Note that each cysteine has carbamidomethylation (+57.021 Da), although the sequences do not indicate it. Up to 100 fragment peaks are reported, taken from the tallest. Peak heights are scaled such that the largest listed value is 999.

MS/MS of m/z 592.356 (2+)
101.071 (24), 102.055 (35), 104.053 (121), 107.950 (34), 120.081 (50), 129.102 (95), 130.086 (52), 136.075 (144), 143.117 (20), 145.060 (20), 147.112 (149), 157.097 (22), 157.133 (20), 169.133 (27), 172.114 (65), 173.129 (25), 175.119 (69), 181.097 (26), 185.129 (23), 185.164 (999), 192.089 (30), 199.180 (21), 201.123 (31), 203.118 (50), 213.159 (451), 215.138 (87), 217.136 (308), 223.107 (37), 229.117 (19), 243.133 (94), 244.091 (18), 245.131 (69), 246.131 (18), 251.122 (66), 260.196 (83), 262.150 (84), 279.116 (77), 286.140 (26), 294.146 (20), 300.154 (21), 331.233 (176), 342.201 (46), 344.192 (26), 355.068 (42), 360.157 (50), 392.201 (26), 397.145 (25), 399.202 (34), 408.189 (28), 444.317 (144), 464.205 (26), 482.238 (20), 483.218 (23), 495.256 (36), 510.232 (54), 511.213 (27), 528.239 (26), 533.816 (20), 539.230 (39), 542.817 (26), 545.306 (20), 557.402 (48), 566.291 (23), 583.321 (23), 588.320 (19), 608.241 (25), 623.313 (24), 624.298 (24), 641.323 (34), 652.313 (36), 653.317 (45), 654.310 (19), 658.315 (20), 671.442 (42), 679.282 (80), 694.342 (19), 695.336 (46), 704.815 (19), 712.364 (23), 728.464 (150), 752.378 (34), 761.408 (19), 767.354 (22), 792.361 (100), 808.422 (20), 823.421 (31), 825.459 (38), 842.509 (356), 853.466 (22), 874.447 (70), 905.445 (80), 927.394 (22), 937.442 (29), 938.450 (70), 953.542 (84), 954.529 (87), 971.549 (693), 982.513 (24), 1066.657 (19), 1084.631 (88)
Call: VLENGNIIALK - 0.99
Mods: none; Formula: C53H94N14O16; Monoisotopic mass: 1182.6972 Da; Share of listed intensity explained: 57%; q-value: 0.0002
What each peak is: 102.06 is immonium E; 129.10 is y1-H2O+; 130.09 is y1-NH3+; 147.11 is y1+; 157.13 is int. IA-CO; 185.13 is int. IA; 185.16 is a2+; 213.16 is b2+; 215.14 is int. LE-CO; 243.13 is int. LE; 244.09 is int. EN; 260.20 is y2+; 331.23 is y3+; 342.20 is b3+; 444.32 is y4+; 495.26 is b5-H2O+; 533.82 is y10-H2O++; 542.82 is y10++; 557.40 is y5+; 671.44 is y6+; 728.46 is y7+; 842.51 is y8+; 953.54 is y9-H2O+; 954.53 is y9-NH3+; 971.55 is y9+; 1084.63 is y10+
Looks chimeric with: MLDAVLMNM[Oxidation]K, 2+, precursor 591.29. Ions: 245.13 is b2+; 294.15 is y2+; 360.16 is b3+; 408.19 is y3+; 539.23 is y4+; 652.31 is y5+; 937.44 is y8+

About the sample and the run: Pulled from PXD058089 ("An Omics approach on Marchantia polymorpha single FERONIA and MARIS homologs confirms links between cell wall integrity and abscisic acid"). Sample organism: Marchantia polymorpha. Sample details: run type: fraction series; material: thallus with rhizoids; pooled conditions: Tak-1, Tak-2, Mpfer-1, Mpmri-1; extract: strong cation exchange fractionation; fraction: SCX fraction 5. Proteins were digested with trypsin. MS2 spectra: HCD, acquired on Q Exactive Plus.